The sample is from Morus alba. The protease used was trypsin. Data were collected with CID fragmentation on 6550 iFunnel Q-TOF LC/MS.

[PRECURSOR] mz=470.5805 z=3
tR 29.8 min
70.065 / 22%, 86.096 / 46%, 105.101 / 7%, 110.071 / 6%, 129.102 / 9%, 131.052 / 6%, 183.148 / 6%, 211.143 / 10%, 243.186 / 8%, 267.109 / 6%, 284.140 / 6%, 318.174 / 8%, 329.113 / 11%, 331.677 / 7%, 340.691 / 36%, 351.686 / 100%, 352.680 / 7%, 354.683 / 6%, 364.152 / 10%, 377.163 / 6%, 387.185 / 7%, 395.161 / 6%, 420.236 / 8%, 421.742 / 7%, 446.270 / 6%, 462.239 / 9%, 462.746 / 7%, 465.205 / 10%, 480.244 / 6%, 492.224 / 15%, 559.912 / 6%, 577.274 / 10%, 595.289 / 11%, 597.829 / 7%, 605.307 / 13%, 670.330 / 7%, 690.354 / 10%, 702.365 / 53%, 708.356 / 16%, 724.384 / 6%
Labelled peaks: [(492.224, "y(4)"), (605.307, "y(5)"), (702.365, "y(6)"), (351.686, "y(6)^2"), (595.289, "b(5)"), (708.356, "b(6)"), (354.683, "b(6)^2"), (129.102, "y(1)-H2O"), (387.185, "y(3)-H2O"), (577.274, "b(5)-H2O"), (690.354, "b(6)-H2O"), (183.148, "internal-IP-CO"), (211.143, "internal-IP"), (395.161, "internal-QHE"), (70.065, "immonium P"), (86.096, "immonium L/I"), (110.071, "immonium H")]
Sequence: IQHESIPLSEEK
Reliability: 0.90
Competing matches: nothing close
Modifications: none
Elemental formula: C61H100N16O22
Share of listed intensity explained: 64%
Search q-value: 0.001
From protein: Proton pump-interactor 1 (L484_011324, W9QMM9)
Protein positions: 249-260
Precursor neutral mass: 1408.720 Da